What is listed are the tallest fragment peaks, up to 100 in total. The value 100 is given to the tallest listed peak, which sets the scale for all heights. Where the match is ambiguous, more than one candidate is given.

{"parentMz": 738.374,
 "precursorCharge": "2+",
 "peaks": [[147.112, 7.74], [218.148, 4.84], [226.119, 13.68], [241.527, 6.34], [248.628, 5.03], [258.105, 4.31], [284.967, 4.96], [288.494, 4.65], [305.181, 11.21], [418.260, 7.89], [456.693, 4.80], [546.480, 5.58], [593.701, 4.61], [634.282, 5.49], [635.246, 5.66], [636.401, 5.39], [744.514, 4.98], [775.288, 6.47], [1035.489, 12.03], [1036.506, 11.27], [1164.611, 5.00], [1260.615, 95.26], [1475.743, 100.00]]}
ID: KSPQEMIDELSAK 0.99
PTMs: none
Chemical formula: C62H106N16O23S
From protein: Nuclear anchorage protein 1 (anc-1, Q9N4M4)
Taxon: Caenorhabditis elegans
Measured neutral mass: 1474.733 Da
Stretches of unproven order: K1-S2, P3-Q4, E5-E9
Peak assignments:
| m/z | ion |
|---|---|
| 147.11 | y1 |
| 218.15 | y2 |
| 226.12 | internal PQ |
| 258.11 | internal QE |
| 305.18 | y3 |
| 418.26 | y4 |
| 1035.49 | y9 |
| 1260.62 | y11 |
| 1475.74 | precursor |

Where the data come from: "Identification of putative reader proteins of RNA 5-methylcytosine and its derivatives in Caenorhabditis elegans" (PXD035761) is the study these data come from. The sample was sourced from Caenorhabditis elegans. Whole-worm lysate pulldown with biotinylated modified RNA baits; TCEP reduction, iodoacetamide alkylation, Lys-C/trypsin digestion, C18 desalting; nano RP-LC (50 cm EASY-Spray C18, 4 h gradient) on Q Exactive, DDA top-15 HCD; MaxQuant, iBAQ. Conditions of this sample: material: whole worm lysate, RNA bait pulldown; time: gravid adult; medium: NGM plates with E. coli HB101. The proteins were cleaved with trypsin. Instrument of acquisition: Q Exactive. These are deconvoluted peaks, so an ion of higher charge, the precursor included, can appear at its 1+ m/z.